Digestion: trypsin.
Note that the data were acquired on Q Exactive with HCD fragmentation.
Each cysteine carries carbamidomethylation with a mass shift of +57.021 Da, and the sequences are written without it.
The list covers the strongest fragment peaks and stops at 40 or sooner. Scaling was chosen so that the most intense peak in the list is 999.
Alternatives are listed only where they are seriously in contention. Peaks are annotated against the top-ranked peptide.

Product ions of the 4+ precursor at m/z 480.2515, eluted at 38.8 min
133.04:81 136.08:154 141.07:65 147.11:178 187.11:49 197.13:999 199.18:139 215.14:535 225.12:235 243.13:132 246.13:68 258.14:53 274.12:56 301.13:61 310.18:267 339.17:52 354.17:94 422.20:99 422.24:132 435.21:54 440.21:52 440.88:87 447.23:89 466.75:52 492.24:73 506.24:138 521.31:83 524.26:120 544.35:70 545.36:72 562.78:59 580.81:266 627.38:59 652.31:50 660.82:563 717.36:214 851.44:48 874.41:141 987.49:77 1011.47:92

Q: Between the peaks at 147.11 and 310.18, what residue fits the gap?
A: With a residue mass of 163.06, tyrosine (Y) matches the gap of 163.07.

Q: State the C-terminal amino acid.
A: Residue: lysine (K).

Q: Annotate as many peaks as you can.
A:
133.04  imm(C(cam))
136.08  imm(Y)
147.11  y1+
215.14  a2+
225.12  b2-H2O+
243.13  b2+
246.13  int LC-CO
274.12  int LC
301.13  int HY
310.18  y2+
354.17  b3-H2O+
440.88  y10+++
447.23  y3+
466.75  y7++
524.26  y8++
580.81  y9++
652.31  y10-NH3++
660.82  y10++
717.36  y11++

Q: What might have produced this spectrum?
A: ELELLCLDRDTLHYK
Reliability: firm
Competing matches: n/a

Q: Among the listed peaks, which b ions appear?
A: b2.